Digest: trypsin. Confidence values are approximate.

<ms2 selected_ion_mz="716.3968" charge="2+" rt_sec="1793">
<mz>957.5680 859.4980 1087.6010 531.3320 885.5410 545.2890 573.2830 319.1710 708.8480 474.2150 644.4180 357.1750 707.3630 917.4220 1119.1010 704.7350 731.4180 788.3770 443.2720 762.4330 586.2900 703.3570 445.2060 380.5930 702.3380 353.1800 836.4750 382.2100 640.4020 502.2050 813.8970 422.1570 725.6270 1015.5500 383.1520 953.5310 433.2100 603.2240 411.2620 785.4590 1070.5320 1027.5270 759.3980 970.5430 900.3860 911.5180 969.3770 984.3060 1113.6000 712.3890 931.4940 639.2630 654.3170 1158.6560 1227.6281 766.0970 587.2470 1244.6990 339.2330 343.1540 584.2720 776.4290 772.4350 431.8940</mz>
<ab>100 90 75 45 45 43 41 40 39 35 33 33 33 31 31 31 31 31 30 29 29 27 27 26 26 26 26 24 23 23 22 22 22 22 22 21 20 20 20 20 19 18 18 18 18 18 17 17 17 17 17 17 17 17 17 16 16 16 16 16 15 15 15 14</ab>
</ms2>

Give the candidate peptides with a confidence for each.
- TTAAEVQSLLVSGR 99%

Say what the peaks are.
{"319.1710": "y3", "531.3320": "y5", "644.4180": "y6", "859.4980": "y8", "1087.6010": "y10", "1158.6560": "y11", "474.2150": "b5", "573.2830": "b6", "788.3770": "b8", "1113.6000": "b11", "545.2890": "a6", "357.1750": "internal-EVQ"}

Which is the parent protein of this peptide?
Protein transport protein sec16 (LOC104227816, A0A1U7WER1, Nicotiana sylvestris), residues 792 to 805 (not unique: other genes encoding it, 1).

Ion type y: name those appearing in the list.
y3, y5, y6, y8, y10 and y11.